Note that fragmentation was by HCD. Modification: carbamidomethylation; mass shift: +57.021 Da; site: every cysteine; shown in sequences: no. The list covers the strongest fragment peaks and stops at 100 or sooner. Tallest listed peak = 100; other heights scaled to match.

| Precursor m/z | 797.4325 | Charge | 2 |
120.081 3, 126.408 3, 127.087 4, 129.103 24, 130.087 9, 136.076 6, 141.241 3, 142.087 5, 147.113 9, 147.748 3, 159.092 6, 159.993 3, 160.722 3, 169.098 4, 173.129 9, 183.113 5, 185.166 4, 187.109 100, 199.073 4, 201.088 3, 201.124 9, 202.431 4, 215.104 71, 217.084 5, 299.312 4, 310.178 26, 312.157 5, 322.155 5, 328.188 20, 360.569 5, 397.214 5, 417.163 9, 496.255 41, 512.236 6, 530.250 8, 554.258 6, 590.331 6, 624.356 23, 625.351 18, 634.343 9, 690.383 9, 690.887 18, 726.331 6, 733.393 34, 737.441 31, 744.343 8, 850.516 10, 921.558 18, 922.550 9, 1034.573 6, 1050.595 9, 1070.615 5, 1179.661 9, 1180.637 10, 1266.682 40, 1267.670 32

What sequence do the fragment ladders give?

The precursor is at m/z 797.4325, its charge is 2+, and its neutral mass is 1592.850 Da.

Take water plus a proton (19.018) as the start and read the y series from the C-terminus:
y1 147.113: +128.095 = K
y2 310.178: +163.065 = Y
y3 496.255: +186.077 = W
y4 624.356: +128.101 = K
y5 737.441: +113.085 = L/I
y6 850.516: +113.075 = L/I
y7 921.558: +71.042 = A
y8 1050.595: +129.037 = E
y10 1266.682: +216.087 = possibly D + T, or E + S
The whole peptide (MH+) lies 327.18 above the last y ion, matching a stretch that the mass alone does not identify

b series, N-terminal residue first, counted from a proton (1.007):
b2 215.104: +214.097 = possibly D + V
b3 328.188: +113.084 = L/I
b? 744.343: +416.155 = a stretch that the mass alone does not identify

Putting the steps together: <214.097>L<216.087>EALLKWYK. This is not a full sequence. L = Leu or Ile.

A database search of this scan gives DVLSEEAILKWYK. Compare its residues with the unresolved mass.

214.097 Da is DV, whose residues add up to 214.095.
216.087 Da is SE, whose residues add up to 216.075.
Its calculated mass is 1592.845 Da, and the precursor gives 1592.850.

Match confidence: confident, 99%
Ion assignments:
ion	m/z
y1-18	129.103
y1-17	130.087
Y immonium	136.076
y1	147.113
W immonium	159.092
int(LS-28)	173.129
int(LS-18)	183.113
a2	187.109
int(SE-18)	199.073
int(EA)	201.088
int(LS)	201.124
b2	215.104
int(SE)	217.084
y2	310.178
b3	328.188
b4-18	397.214
int(SEEA)	417.163
y3	496.255
y9^2	590.331
y4	624.356
b11-17^2	634.343
y11^2	690.383
b7-18	726.331
y5	737.441
b7	744.343
y6	850.516
y7	921.558
y8	1050.595
y9	1179.661
y10	1266.682
b11-17	1267.670